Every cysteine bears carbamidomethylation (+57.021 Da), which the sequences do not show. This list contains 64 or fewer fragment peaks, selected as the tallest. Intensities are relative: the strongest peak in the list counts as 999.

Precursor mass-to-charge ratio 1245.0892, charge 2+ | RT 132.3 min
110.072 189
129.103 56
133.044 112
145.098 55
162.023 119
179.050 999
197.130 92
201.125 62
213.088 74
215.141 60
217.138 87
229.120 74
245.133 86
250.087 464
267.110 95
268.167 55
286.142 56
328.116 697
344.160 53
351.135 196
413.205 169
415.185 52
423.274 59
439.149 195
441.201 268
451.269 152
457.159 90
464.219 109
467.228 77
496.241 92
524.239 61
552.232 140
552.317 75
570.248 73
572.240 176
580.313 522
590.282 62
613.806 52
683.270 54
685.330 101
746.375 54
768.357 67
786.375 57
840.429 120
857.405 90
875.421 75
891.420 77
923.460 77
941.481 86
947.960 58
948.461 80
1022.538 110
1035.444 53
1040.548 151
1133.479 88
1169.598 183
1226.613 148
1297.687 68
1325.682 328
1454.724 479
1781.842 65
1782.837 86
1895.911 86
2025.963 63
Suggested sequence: LSLHEPYTVEGVEPDDLMLTAC
P(correct): 99%
Mods: only the fixed ones
Intensity explained: 81%
Backbone bonds with an ion: 16 of 21
Measured neutral mass: 2488.164 Da
Peptide ends: one end was not made by the enzyme
Marked peaks:
110.072 189 H immonium
129.103 56 ?
133.044 112 C(cam) immonium
145.098 55 ?
162.023 119 ?
179.050 999 y1
197.130 92 int(LT-H2O)
201.125 62 b2
213.088 74 int(PD)
215.141 60 int(LT)
217.138 87 int(LM-CO)
229.120 74 int(VE)
245.133 86 int(LM)
250.087 464 y2
267.110 95 int(HE)
268.167 55 ?
286.142 56 int(VEG)
328.116 697 int(PDD)
344.160 53 ?
351.135 196 y3
413.205 169 ?
415.185 52 int(EGVE)
423.274 59 a4
439.149 195 ?
441.201 268 int(VEPD)
451.269 152 b4
457.159 90 int(EPDD)
464.219 109 y4
467.228 77 int(SLHE)
496.241 92 ?
524.239 61 ?
552.232 140 ?
552.317 75 a5
570.248 73 ?
572.240 176 int(PDDLM)
580.313 522 b5
590.282 62 int(PYTVE)
613.806 52 b11++
683.270 54 ?
685.330 101 int(PDDLML)
746.375 54 ?
768.357 67 ?
786.375 57 ?
840.429 120 b7
857.405 90 ?
875.421 75 ?
891.420 77 b16++
923.460 77 b8-H2O
941.481 86 b8
947.960 58 b17++
948.461 80 b17++ M+1
1022.538 110 b9-H2O
1035.444 53 ?
1040.548 151 b9
1133.479 88 ?
1169.598 183 b10
1226.613 148 b11
1297.687 68 a12
1325.682 328 b12
1454.724 479 b13
1781.842 65 b16
1782.837 86 b16 M+1
1895.911 86 ?
2025.963 63 b18

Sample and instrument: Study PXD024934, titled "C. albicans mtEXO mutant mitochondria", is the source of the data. Sample source (organism): Candida albicans. The sample: material: isolated mitochondria; extract: FASP trypsin digest. The proteins were cleaved with trypsin. The peptide ions were fragmented by HCD; the mass spectrometer was LTQ Orbitrap Elite.